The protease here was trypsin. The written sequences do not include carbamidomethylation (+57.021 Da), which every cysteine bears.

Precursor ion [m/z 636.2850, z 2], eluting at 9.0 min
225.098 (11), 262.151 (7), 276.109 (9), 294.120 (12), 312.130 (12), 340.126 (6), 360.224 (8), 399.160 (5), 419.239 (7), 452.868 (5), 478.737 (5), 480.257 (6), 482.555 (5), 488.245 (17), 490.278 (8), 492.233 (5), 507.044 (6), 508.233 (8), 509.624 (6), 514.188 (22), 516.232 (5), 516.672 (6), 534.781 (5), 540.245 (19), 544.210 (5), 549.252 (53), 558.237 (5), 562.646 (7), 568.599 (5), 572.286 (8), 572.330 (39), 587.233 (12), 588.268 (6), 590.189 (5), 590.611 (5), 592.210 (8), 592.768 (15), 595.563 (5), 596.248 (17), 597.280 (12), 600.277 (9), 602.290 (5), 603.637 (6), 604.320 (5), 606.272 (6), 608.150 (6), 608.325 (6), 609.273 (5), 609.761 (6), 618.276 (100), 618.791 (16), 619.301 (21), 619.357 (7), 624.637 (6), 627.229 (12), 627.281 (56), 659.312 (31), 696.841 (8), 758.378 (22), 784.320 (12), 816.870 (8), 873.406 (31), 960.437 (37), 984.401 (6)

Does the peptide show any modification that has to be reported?
Negative.

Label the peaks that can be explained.
y2 +SR = 262.151; y4 +PE = 488.245; y5 +N = 602.290; y6 +G = 659.312; y7 +V = 758.378; y8 +D = 873.406; y9 +S = 960.437; y10 2+ +H = 549.252; y11 2+ +S = 592.768; b3 +SSH = 312.130; b4 +S = 399.160; b5 +D = 514.188; b8 +VGN = 784.320; y10-H2O 2+ = 540.245; b3-H2O = 294.120; parent-H2O 2+ = 627.281; internal-SH = 225.098; internal-HSD = 340.126

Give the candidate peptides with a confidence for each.
SSHSDVGNPESR 99%

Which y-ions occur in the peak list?
y2, y4, y5, y6, y7, y8, y9, y10 and y11.

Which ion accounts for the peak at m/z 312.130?
The signal at m/z 312.130 is annotated b3: the first 3 residues (SSH), charge 1+.

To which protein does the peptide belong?
Uncharacterized protein (TGME49_217680, S8EUV4), residues 1630 to 1641.

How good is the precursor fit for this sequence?
The mass error is +1.3 ppm, as the calculated m/z is 636.2842.